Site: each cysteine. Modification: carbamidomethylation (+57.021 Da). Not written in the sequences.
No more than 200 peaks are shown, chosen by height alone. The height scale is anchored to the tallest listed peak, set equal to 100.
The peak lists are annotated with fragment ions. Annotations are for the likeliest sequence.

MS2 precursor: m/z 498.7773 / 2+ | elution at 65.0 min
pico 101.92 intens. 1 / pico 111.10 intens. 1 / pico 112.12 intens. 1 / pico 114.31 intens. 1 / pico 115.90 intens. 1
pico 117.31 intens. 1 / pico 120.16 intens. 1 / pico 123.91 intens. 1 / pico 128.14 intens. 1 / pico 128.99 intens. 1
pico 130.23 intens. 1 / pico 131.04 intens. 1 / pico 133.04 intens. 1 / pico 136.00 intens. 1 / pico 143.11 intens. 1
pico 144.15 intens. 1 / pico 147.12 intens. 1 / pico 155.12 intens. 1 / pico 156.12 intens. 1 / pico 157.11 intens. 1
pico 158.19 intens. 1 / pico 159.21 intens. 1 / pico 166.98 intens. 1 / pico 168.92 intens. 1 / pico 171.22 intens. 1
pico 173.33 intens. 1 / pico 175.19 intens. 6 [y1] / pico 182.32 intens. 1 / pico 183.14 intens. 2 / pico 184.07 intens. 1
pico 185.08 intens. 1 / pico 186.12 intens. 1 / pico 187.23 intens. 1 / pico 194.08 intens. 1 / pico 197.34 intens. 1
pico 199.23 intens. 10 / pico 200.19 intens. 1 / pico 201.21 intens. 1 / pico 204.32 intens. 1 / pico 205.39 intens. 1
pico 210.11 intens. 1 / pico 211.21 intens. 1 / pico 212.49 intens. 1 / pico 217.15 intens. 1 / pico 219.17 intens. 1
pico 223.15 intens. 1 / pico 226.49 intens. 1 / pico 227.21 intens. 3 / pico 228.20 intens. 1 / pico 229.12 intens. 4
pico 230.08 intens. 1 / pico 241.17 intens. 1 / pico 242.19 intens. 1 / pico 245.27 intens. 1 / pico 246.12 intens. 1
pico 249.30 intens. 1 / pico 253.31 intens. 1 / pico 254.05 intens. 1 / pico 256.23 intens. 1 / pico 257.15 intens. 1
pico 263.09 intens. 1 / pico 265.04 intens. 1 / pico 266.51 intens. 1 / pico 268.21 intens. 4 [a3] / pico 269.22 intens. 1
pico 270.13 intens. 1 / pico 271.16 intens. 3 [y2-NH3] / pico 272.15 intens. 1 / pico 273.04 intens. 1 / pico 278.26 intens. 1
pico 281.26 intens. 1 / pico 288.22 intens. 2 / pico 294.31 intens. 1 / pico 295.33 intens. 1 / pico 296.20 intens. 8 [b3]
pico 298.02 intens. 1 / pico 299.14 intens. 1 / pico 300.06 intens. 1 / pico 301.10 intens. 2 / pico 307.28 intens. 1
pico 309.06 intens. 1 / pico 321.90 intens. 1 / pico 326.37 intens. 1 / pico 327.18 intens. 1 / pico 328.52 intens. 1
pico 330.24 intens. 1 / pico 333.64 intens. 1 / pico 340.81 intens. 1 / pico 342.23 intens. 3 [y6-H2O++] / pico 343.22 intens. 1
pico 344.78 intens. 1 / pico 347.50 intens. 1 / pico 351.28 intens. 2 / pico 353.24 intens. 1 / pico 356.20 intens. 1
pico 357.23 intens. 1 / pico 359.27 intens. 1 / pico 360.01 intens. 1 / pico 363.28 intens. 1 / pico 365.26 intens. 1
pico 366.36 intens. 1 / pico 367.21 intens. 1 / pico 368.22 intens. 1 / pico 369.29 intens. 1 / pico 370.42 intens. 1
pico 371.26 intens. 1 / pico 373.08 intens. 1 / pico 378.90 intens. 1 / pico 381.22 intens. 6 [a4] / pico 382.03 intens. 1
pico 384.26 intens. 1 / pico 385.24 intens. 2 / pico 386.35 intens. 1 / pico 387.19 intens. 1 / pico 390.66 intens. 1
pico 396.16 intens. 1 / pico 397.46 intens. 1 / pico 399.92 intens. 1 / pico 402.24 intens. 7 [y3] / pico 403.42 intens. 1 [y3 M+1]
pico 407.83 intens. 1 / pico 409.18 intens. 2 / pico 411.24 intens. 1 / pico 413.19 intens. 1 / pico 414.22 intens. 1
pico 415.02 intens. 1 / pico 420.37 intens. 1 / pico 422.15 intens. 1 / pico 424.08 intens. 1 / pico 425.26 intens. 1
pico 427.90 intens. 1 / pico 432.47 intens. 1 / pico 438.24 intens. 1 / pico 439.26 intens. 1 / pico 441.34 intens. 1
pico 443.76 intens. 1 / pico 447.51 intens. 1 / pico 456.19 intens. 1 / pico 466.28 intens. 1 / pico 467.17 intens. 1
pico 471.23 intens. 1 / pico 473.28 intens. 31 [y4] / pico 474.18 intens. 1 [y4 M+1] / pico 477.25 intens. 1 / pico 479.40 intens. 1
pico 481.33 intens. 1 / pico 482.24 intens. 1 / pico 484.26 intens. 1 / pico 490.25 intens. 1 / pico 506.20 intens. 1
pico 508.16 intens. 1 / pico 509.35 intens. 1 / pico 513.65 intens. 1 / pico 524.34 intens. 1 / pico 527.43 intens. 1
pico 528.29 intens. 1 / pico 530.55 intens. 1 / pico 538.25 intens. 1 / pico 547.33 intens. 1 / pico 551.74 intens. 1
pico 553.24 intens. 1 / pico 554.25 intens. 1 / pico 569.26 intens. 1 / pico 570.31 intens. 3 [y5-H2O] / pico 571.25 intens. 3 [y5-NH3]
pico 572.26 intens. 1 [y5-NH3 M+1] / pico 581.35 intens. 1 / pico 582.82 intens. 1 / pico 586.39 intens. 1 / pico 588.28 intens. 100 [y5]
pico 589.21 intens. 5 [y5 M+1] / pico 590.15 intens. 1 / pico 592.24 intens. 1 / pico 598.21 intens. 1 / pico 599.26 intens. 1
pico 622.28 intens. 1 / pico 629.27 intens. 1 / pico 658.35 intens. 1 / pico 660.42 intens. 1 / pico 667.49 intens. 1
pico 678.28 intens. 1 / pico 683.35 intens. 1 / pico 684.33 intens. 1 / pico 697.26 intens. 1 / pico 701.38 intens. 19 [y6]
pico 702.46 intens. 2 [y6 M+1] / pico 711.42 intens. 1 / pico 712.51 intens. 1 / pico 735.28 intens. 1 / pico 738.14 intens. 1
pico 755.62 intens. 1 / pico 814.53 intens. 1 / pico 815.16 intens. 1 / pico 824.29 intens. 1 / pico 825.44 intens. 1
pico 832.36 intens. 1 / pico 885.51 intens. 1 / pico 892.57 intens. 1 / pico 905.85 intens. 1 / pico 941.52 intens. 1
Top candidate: (-17.03)-QALIDANLR
Confidence: 0.99
Mass error: +0.1 ppm | Explained intensity: 72% | Backbone bonds with an ion: 5 of 8

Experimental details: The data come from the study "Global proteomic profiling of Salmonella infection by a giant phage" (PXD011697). Sample: Salmonella phage SPN3US. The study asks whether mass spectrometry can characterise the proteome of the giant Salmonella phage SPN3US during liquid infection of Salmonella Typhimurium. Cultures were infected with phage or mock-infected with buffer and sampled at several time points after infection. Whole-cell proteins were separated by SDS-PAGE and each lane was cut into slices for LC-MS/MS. Peptides were produced with trypsin as the protease. Data were collected on Orbitrap Fusion Lumos. Fragment m/z values are accurate only to about 0.5.